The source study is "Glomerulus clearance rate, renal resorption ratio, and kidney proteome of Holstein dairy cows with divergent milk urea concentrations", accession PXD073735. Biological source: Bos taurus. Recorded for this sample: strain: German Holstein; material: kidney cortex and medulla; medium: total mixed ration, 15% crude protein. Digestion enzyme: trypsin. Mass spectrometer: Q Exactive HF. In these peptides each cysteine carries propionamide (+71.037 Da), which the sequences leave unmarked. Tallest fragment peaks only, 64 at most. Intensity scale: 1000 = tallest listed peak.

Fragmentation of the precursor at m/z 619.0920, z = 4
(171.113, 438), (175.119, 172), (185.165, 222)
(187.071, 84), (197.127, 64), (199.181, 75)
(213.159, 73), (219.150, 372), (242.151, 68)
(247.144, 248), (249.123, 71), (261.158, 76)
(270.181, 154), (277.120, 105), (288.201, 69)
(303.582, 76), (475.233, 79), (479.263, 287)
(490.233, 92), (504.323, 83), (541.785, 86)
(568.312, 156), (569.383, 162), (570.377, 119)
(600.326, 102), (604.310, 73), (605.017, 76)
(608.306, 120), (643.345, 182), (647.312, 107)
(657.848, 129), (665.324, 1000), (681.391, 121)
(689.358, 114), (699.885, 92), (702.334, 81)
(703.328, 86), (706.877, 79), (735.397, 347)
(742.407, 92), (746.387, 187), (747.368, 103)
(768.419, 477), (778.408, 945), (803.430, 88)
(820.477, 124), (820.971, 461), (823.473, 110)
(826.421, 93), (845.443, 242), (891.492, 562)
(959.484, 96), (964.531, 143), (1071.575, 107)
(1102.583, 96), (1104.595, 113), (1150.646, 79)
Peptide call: GIVFEDVRVPKENVLIGEGAGFK
Confidence in the match: 99%
Not ruled out: none found
Molecular formula: C113H181N29O33
Cleavages seen: 11 of 22
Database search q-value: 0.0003
Protein: Medium-chain specific acyl-CoA dehydrogenase, mitochondrial (ACADM, Q3SZB4)
Protein's organism: Bos taurus
Neutral mass: 2472.339 Da
Fragment assignments:
(171.113, 438) = b2, (175.119, 172) = none, (185.165, 222) = int IV-CO
(187.071, 84) = int GE, (197.127, 64) = int VP, (199.181, 75) = none
(213.159, 73) = int IV, (219.150, 372) = int VF-CO, (242.151, 68) = none
(247.144, 248) = int VF, (249.123, 71) = int FE-CO, (261.158, 76) = none
(270.181, 154) = b3, (277.120, 105) = int FE, (288.201, 69) = none
(303.582, 76) = none, (475.233, 79) = none, (479.263, 287) = y5
(490.233, 92) = none, (504.323, 83) = none, (541.785, 86) = none
(568.312, 156) = int PKENV, (569.383, 162) = none, (570.377, 119) = none
(600.326, 102) = none, (604.310, 73) = none, (605.017, 76) = y17^3+
(608.306, 120) = y6, (643.345, 182) = none, (647.312, 107) = y7-H2O
(657.848, 129) = none, (665.324, 1000) = y7, (681.391, 121) = int PKENVL
(689.358, 114) = none, (699.885, 92) = none, (702.334, 81) = none
(703.328, 86) = none, (706.877, 79) = none, (735.397, 347) = y20^3+
(742.407, 92) = b13^2+, (746.387, 187) = none, (747.368, 103) = none
(768.419, 477) = y21^3+, (778.408, 945) = y8, (803.430, 88) = none
(820.477, 124) = none, (820.971, 461) = none, (823.473, 110) = none
(826.421, 93) = none, (845.443, 242) = none, (891.492, 562) = y9
(959.484, 96) = none, (964.531, 143) = y18^2+, (1071.575, 107) = none
(1102.583, 96) = y20^2+, (1104.595, 113) = y11, (1150.646, 79) = none